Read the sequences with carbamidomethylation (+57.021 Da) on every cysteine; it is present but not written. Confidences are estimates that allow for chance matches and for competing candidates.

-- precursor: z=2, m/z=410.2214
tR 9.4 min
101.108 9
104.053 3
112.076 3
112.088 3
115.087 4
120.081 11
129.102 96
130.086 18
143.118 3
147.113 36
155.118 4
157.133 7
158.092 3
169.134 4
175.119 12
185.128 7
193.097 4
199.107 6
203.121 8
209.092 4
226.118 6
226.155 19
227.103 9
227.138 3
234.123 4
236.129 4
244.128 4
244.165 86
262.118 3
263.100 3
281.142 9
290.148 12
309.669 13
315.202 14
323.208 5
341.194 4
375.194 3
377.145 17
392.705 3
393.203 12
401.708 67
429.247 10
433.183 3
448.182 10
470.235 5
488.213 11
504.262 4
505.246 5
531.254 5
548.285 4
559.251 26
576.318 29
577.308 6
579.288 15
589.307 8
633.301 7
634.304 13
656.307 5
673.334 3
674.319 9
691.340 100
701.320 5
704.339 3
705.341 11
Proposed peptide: KDFNAPK (very high, 99%)
PTMs: none | Formula: C37H58N10O11 | Calculated mass: 818.4287 Da | Cleavages seen: 6 of 6 | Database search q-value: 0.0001 | Organism: Marchantia polymorpha | Observed mass: 818.428 Da
Peak labels:
m/z 691.34: y6
m/z 129.10: y1-H2O
m/z 244.17: y2
m/z 401.71: parent-NH3 2+
m/z 147.11: y1
m/z 576.32: y5
m/z 559.25: b5-NH3
m/z 226.16: y2-H2O
m/z 130.09: y1-NH3
m/z 377.15: int. DFN
m/z 315.20: y3
m/z 488.21: b4-NH3
m/z 120.08: Imm-F
m/z 448.18: int. DFNA
m/z 429.25: y4
m/z 227.10: b2-NH3
m/z 674.32: y6-NH3
m/z 101.11: a1
m/z 226.12: b2-H2O
m/z 505.25: b4
m/z 656.31: b6-NH3
m/z 234.12: int. FN-CO
m/z 244.13: b2
m/z 263.10: int. DF
m/z 262.12: int. FN
m/z 227.14: y2-NH3
m/z 673.33: b6

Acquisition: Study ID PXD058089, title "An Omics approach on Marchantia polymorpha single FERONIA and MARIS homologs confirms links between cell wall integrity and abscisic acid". Taxon: Marchantia polymorpha. The sample: run type: fraction series; material: thallus with rhizoids; pooled conditions: Tak-1, Tak-2, Mpfer-1, Mpmri-1; extract: strong cation exchange fractionation; fraction: SCX fraction 7. For digestion, trypsin was used. Instrument: Q Exactive Plus (fragmentation by HCD).